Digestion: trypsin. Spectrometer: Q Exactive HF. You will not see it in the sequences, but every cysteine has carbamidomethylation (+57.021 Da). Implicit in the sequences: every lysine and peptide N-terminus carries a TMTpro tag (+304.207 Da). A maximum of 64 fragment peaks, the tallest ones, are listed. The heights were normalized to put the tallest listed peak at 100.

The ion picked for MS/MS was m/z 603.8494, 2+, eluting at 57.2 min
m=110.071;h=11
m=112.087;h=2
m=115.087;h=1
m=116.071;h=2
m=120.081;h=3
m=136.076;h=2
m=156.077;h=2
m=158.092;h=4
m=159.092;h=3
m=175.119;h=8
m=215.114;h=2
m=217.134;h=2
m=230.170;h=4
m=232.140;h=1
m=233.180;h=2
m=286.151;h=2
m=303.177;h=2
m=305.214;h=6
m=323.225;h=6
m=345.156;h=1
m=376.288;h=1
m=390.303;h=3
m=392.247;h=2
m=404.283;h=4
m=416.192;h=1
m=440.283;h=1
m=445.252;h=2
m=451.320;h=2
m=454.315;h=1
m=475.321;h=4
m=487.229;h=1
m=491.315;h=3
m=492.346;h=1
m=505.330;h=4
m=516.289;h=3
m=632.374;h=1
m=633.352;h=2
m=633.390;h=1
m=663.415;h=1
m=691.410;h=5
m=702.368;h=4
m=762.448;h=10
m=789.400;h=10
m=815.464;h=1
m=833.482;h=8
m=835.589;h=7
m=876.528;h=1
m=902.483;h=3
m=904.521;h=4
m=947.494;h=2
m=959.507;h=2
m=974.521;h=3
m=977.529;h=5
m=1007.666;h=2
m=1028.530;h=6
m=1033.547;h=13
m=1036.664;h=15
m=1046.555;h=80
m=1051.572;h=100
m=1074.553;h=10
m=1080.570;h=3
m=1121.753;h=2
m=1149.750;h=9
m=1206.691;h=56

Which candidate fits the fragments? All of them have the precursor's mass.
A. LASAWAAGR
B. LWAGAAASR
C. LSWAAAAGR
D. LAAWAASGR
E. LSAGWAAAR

The answer is LSWAAAAGR, option C.

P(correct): 0.99
Annotated peaks: [(175.119, "y1"), (232.140, "y2"), (303.177, "y3"), (445.252, "y5"), (516.289, "y6"), (702.368, "y7"), (789.400, "y8"), (505.330, "b2"), (691.410, "b3"), (762.448, "b4"), (833.482, "b5"), (904.521, "b6"), (158.092, "y1-NH3"), (215.114, "y2-NH3"), (286.151, "y3-NH3"), (390.303, "a1"), (663.415, "a3"), (876.528, "a6"), (1206.691, "precursor"), (112.087, "immonium R-NH3"), (159.092, "immonium W"), (305.214, "tag ion")]